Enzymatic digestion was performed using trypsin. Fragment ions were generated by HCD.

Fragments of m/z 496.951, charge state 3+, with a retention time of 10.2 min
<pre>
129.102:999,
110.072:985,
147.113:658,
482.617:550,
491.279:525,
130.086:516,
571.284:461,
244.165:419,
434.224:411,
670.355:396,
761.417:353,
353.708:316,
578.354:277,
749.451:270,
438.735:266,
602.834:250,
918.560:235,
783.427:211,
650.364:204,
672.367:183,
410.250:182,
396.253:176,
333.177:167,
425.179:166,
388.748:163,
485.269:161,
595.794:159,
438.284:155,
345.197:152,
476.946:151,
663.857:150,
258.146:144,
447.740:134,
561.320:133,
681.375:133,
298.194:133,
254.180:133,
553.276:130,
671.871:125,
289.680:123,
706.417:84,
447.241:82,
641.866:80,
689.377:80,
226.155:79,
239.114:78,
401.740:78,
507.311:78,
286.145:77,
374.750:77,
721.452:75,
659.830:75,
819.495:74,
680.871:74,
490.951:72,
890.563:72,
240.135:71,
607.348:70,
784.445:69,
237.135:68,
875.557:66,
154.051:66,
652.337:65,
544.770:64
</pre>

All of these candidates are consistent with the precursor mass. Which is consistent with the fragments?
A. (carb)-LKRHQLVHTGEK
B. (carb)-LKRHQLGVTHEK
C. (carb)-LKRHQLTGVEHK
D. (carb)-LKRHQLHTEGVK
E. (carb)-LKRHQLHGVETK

(carb)-LKRHQLVHTGEK, labeled A.

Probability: 99%
Fragment matches:
| m/z | ion |
|---|---|
| 147.113 | y1+ |
| 333.177 | y3+ |
| 434.224 | y4+ |
| 571.284 | y5+ |
| 286.145 | y5++ |
| 670.355 | y6+ |
| 783.427 | y7+ |
| 602.834 | y10++ |
| 578.354 | b4+ |
| 289.680 | b4++ |
| 706.417 | b5+ |
| 353.708 | b5++ |
| 819.495 | b6+ |
| 410.250 | b6++ |
| 918.560 | b7+ |
| 607.348 | b10++ |
| 671.871 | b11++ |
| 130.086 | y1-NH3+ |
| 258.146 | y2-H2O+ |
| 553.276 | y5-H2O+ |
| 652.337 | y6-H2O+ |
| 447.241 | y8-H2O++ |
| 447.740 | y8-NH3++ |
| 561.320 | b4-NH3+ |
| 689.377 | b5-NH3+ |
| 345.197 | b5-NH3++ |
| 401.740 | b6-NH3++ |
| 129.102 | a1+ |
| 890.563 | a7+ |
| 490.951 | prec-H2O+++ |
| 491.279 | prec-NH3+++ |
| 237.135 | int VH |
| 239.114 | int HT |
| 425.179 | int HTGE |
| 110.072 | immonium H |
| 672.367 | b11++ 13C |